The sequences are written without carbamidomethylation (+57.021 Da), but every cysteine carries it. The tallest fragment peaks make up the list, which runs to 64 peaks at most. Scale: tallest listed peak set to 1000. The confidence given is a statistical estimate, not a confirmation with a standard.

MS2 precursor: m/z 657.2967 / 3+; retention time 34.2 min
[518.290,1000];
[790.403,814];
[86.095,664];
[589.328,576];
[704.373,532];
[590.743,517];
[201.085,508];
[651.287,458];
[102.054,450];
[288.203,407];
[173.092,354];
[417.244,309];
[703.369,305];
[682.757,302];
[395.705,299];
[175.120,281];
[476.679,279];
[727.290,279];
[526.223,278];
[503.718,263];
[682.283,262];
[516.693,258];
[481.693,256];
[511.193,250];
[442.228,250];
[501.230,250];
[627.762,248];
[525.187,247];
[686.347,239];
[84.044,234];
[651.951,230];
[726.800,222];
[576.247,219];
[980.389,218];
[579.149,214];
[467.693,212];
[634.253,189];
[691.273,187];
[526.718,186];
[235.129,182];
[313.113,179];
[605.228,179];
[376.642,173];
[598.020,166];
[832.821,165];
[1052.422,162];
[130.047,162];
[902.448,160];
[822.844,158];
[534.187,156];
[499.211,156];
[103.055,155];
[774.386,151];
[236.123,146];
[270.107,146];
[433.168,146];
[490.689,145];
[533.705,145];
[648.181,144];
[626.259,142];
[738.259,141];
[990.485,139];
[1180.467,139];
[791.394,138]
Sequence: LDPHGSEDEAESNATEIR (prob. 99%)
Formula: C79H124N24O35 | Precursor error: +1.1 ppm | Intensity explained: 58% | Organism: Haloferax mediterranei | Precursor neutral mass: 1968.868 Da | Order not fixed by the main ion series: L1-P3, H4-E9
Identified fragments:
  84.04 immonium E-H2O
  86.10 immonium L/I
  102.05 immonium E
  173.09 internal AT
  175.12 y1
  201.09 internal EA
  288.20 y2
  395.71 y7++
  417.24 y3
  481.69 b9-H2O++
  518.29 y4
  526.22 b10++
  589.33 y5
  590.74 b11++
  634.25 b12++
  651.29 p-H2O+++
  682.28 b13-H2O++
  682.76 b13-NH3++
  686.35 y6-NH3
  691.27 b13++
  703.37 y6
  726.80 b14++
  790.40 y7
  822.84 y15++
  832.82 b16-H2O++
  980.39 b9
  990.49 y9
  1180.47 b11

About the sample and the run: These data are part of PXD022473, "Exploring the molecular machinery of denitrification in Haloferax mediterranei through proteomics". Sample from Haloferax mediterranei ATCC 33500. Sample details: strain: R-4 (ATCC 33500); material: membrane fraction (detergent micelles); genotype: wild type; treatment: anaerobic with 50 mM nitrate (denitrifying); time: 6 days anaerobic incubation; medium: 20% salt water with 0.5% yeast extract; extract: Triton X-100 solubilised membrane proteins; method: reversed-phase peptide LC, positive ESI QTOF, Auto MS/MS. Enzyme: trypsin. Fragmented by CID.